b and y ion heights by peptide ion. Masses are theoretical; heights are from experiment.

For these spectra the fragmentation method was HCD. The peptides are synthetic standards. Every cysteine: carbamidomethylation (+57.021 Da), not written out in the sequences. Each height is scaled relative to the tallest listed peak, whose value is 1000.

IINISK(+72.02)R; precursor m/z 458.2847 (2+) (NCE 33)
[175.119,242] y_1
[227.175,153] b_2
[341.218,66] b_3
[375.235,55] y_2
[462.267,146] y_3
[575.351,157] y_4
[689.394,1000] y_5
[802.478,262] y_6

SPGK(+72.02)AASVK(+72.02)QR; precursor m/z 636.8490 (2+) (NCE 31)
[175.119,372] y_1
[185.092,263] b_2
[242.114,109] b_3
[303.178,143] y_2
[442.230,330] b_4
[503.294,281] y_3
[513.267,53] b_5
[516.296,88] y_8^2
[584.304,103] b_6
[593.333,483] y_10^2
[602.362,94] y_4
[671.336,80] b_7
[689.394,369] y_5
[760.431,470] y_6
[770.404,35] b_8
[831.468,1000] y_7
[970.520,5] b_9
[1031.584,143] y_8
[1088.606,258] y_9
[1185.659,10] y_10

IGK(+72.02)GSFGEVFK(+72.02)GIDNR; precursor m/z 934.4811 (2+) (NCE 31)
[171.113,71] b_2
[175.119,1000] y_1
[289.162,645] y_2
[371.229,369] b_3
[404.189,218] y_3
[428.250,100] b_4
[474.245,38] b_9^2
[515.282,30] b_5
[517.273,102] y_4
[574.294,654] y_5
[575.299,103] y_9^2
[647.838,13] b_11^2
[662.351,52] b_6
[676.348,2] b_12^2
[719.372,28] b_7
[749.370,12] y_13^2
[774.410,244] y_6
[790.404,66] b_14^2
[847.425,10] b_15^2
[848.415,31] b_8
[849.428,44] y_14^2
[877.939,34] y_15^2
[921.479,479] y_7
[947.483,13] b_9
[1020.547,348] y_8
[1094.552,29] b_10
[1149.590,147] y_9
[1206.611,492] y_10
[1351.689,54] b_12
[1353.680,357] y_11
[1440.712,194] y_12
[1464.773,12] b_13
[1497.733,443] y_13
[1697.849,4] y_14
[1754.871,20] y_15

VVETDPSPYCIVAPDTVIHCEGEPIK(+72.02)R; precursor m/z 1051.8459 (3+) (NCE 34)
[175.119,718] y_1
[199.144,1000] b_2
[328.187,333] b_3
[375.235,76] y_2
[429.234,86] b_4
[544.261,254] b_5
[585.372,737] y_4
[641.314,54] b_6
[655.830,83] y_10^2
[728.346,159] b_7
[755.888,70] y_12^2
[771.436,399] y_6
[897.446,110] y_15^2
[900.479,279] y_7
[1261.577,64] b_11
[1363.152,427] y_23^2